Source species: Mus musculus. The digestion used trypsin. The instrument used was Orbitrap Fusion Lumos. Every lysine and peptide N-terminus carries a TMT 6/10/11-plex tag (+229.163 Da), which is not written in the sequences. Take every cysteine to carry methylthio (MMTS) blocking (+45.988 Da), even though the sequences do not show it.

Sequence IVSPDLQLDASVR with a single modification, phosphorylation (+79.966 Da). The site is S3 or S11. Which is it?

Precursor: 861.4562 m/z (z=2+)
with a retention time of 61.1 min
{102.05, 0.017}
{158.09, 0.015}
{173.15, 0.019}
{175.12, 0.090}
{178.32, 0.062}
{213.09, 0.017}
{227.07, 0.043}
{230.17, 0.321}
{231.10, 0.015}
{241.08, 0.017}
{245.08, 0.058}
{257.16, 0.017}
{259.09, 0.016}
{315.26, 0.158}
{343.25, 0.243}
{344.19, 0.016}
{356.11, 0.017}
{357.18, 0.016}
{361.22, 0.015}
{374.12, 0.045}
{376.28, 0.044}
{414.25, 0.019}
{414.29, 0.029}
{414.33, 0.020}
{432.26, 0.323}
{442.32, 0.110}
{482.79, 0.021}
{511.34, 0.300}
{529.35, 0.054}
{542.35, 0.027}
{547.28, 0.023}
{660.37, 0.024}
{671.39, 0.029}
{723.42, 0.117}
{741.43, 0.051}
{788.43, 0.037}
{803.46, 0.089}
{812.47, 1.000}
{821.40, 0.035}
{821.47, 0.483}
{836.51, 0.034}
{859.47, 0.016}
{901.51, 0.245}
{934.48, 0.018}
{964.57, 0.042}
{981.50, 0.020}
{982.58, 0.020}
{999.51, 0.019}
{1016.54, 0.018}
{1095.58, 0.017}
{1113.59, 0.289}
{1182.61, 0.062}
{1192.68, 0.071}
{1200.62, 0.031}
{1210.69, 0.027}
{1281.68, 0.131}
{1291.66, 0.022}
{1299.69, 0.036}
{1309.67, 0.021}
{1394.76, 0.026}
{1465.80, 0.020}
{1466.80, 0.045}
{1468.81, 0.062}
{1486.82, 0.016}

The location is S3: IVS[Phospho]PDLQLDASVR. A fit to y4 at 432.26, y8 at 901.51 and y10 at 1113.59 is obtained with S3 and not with S11.

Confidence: very high, 99%
Assignments:
158.09 y1-NH3
175.12 y1
213.09 int. PD
230.17 tag ion
257.16 y2-NH3
315.26 a1
343.25 b1
344.19 y3-NH3
357.18 int. DLQ
361.22 y3
414.25 y4-H2O
414.33 a2
432.26 y4
442.32 b2
511.34 b3-H3PO4
547.28 y5
660.37 y6
723.42 b5-H3PO4
788.43 y7
812.47 precursor-H3PO4++
821.40 b5
836.51 b6-H3PO4
901.51 y8
934.48 b6
964.57 b7-H3PO4
999.51 y9-NH3
1016.54 y9
1095.58 y10-H2O
1113.59 y10
1182.61 y11-H3PO4
1192.68 b9-H3PO4
1281.68 y12-H3PO4